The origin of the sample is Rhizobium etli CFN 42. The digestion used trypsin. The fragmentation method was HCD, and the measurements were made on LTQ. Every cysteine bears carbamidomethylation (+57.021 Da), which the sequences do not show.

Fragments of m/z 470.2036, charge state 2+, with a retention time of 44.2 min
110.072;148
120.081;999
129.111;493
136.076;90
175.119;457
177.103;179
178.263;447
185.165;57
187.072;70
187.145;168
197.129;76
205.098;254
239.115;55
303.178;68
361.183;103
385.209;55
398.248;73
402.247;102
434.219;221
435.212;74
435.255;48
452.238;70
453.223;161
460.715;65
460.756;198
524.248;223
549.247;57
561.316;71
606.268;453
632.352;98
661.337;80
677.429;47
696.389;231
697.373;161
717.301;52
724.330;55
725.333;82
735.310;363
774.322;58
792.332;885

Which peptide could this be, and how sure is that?
FGEGDMQR
Probability: 99%

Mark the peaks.
F immonium = 120.081, y1 = 175.119, a2 = 177.103, internal-GE = 187.072, b2 = 205.098, y2 = 303.178, y3 = 434.219, y4 = 549.247, y5 = 606.268, y6-H2O = 717.301, y6 = 735.310, y7-H2O = 774.322, y7 = 792.332

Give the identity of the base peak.
The ion F immonium accounts for m/z 120.081: the immonium ion of phenylalanine.

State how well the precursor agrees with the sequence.
With a calculated m/z of 470.2031, the error comes to +1.1 ppm.